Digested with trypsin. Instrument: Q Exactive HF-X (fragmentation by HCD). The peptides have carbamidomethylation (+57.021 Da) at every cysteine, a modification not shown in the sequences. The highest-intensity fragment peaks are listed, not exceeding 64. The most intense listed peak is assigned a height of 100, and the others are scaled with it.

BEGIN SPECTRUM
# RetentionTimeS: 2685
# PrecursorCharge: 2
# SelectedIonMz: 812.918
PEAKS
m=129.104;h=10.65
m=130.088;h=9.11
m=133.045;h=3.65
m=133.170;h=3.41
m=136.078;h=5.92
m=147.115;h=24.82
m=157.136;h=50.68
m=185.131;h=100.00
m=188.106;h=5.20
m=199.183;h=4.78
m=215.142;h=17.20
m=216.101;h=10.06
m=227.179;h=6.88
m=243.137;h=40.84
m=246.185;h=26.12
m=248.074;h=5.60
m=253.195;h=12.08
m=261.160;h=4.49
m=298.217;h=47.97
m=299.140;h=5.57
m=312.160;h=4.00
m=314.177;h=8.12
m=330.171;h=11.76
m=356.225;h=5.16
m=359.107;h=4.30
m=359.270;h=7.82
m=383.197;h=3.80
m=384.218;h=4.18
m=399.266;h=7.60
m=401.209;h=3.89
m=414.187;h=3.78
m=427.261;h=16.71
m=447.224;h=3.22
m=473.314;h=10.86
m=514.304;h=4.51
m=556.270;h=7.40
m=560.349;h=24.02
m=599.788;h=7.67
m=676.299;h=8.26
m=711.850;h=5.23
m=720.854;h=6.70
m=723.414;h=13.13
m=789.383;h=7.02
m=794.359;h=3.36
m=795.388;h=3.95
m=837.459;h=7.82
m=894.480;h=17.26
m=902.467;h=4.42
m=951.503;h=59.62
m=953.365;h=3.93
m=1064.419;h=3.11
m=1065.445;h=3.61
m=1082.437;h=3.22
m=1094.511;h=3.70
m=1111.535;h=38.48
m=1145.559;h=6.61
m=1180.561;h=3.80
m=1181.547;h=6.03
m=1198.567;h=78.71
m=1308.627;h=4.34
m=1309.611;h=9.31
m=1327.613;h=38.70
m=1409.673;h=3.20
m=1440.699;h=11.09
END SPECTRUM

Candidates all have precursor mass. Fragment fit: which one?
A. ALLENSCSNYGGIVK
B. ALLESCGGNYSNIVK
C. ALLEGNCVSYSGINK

Answer: B, ALLESCGGNYSNIVK. Matches among the b and y ions: 13 for A, 19 for B and 10 for C.

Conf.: confident
Peak identities: y1 (147.12); y2 (246.19); y3 (359.27); y4 (473.31); y5 (560.35); y6 (723.41); y7 (837.46); y8 (894.48); y9 (951.50); y10 (1111.54); y10(2+) (556.27); y11 (1198.57); y11(2+) (599.79); y12 (1327.61); y13 (1440.70); y13(2+) (720.85); b2 (185.13); b3 (298.22); b4 (427.26); y1-18 (129.10); y1-17 (130.09); y10-17 (1094.51); y11-18 (1180.56); y11-17 (1181.55); y12-18 (1309.61); y13-18(2+) (711.85); a2 (157.14); a4 (399.27); LL-28 internal (199.18); LE-28 internal (215.14); LL internal (227.18); LE internal (243.14); SC internal (248.07); LES-18 internal (312.16); LES internal (330.17); LLE internal (356.23); imm(C(cam)) (133.05); imm(Y) (136.08)
Likely also present: NTTYDQLLNDADNK [z=2] - b2 (216.10); y2 (261.16); y4 (447.22); y6 (676.30); y7 (789.38); y8 (902.47); y10 (1145.56); y11 (1308.63); y12 (1409.67)